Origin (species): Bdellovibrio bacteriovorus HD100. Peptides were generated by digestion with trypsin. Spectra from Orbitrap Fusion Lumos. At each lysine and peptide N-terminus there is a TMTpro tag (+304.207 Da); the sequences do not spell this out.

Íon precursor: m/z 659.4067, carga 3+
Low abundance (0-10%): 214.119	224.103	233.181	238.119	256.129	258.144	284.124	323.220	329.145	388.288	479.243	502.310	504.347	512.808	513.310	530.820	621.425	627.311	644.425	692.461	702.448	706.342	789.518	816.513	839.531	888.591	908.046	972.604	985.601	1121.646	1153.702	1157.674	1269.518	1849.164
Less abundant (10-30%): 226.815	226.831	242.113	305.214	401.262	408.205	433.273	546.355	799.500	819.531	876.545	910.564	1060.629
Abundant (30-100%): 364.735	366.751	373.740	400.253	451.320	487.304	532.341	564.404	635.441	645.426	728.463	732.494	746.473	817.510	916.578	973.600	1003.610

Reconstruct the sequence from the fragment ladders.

The precursor, m/z 659.4067 with charge state 3+, has neutral mass 1975.198 Da.

Series: y; read from: C-terminus; start: water plus a proton (19.018):
y1 451.320: +432.302 = K(+304.21)
y2 564.404: +113.084 = L/I
y3 635.441: +71.037 = A
y4 732.494: +97.053 = P
y5 819.531: +87.037 = S
y6 876.545: +57.014 = G
y7 973.600: +97.055 = P
y8 1060.629: +87.029 = S
Going from the last y ion to the whole peptide (MH+): 915.58 = unidentified residues

Beginning at a proton (1.007), read the b ions from the N-terminus:
b(n) 433.273: +432.266 = a mass that would fit Q, or A + G, after taking off the terminal +304.21
b(n) 532.341: +99.068 = V
b(n) 645.426: +113.085 = L/I
b(n) 746.473: +101.047 = T
b(n) 817.510: +71.037 = A
b(n) 916.578: +99.068 = V
b(n) 1003.610: +87.032 = S
b(n) 1157.674: +154.064 = a mass that would fit G + P

Together the steps give (432.266 Da)VLTAVSPGSPALK, with each open stretch written as its mass. I and L are not distinguished.

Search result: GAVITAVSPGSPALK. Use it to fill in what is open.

The gap of 432.266 is (+304.21)-GA, calculated 432.266.
Calculated mass 1975.196 Da; observed 1975.198 Da.

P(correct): 99%
Marked peaks: 224.103 -> internal SPG-H2O; 238.119 -> internal SPA-H2O; 242.113 -> internal SPG; 256.129 -> internal SPA; 258.144 -> internal AVS; 305.214 -> cleaved tag; 329.145 -> internal SPGS; 366.751 -> y4 2+; 401.262 -> y5-H2O 2+; 433.273 -> b2; 451.320 -> y1; 487.304 -> y7 2+; 504.347 -> a3; 530.820 -> y8 2+; 532.341 -> b3; 564.404 -> y2; 635.441 -> y3; 645.426 -> b4; 728.463 -> b5-H2O; 732.494 -> y4; 746.473 -> b5; 789.518 -> a6; 799.500 -> b6-H2O; 817.510 -> b6; 819.531 -> y5; 876.545 -> y6; 916.578 -> b7; 973.600 -> y7; 985.601 -> b8-H2O; 1003.610 -> b8; 1060.629 -> y8; 1157.674 -> b10